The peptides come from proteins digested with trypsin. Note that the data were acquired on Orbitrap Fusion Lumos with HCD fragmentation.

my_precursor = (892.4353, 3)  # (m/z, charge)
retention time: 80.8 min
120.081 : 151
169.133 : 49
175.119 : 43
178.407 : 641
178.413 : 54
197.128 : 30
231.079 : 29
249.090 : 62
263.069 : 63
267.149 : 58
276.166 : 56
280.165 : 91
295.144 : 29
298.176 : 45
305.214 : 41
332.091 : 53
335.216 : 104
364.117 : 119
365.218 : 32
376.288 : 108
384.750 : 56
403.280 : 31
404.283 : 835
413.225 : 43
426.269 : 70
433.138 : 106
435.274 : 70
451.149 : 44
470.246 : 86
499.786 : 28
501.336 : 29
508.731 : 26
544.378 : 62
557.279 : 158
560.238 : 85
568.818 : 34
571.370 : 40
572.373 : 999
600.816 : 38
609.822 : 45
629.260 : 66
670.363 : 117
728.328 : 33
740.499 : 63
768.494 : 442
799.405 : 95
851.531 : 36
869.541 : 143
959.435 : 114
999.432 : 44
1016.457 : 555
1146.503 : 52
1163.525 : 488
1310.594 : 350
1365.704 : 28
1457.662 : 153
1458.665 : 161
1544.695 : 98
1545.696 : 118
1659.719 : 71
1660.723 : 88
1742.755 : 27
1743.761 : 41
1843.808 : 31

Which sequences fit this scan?
(tmtpro)-VPAPVTM(ox)DSFFFGC(cam)ELSGHTR, confident

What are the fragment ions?
imm(F)	120.081
int. PV-28	169.133
y1	175.119
int. PV	197.128
int. TM(ox)-18	231.079
int. TM(ox)	249.090
int. M(ox)D	263.069
int. FF-28	267.149
y2	276.166
int. PVT-18	280.165
int. FF	295.144
int. PVT	298.176
tag ion	305.214
int. TM(ox)D	364.117
int. PAPV	365.218
a1	376.288
b1	404.283
y3	413.225
int. TM(ox)DS	451.149
y4	470.246
b2	501.336
y9(2+)	508.731
a3	544.378
y5	557.279
int. PVTM(ox)D	560.238
b3	572.373
y6	670.363
a5	740.499
b5	768.494
y7	799.405
b6-18	851.531
b6	869.541
y8	959.435
y9-17	999.432
y9	1016.457
y10-17	1146.503
y10	1163.525
y11	1310.594
b10	1365.704
y12	1457.662
y12 iso1	1458.665
y13	1544.695
y13 iso1	1545.696
y14	1659.719
y14 iso1	1660.723
y15-64	1742.755
y15-64 iso1	1743.761
y16-64	1843.808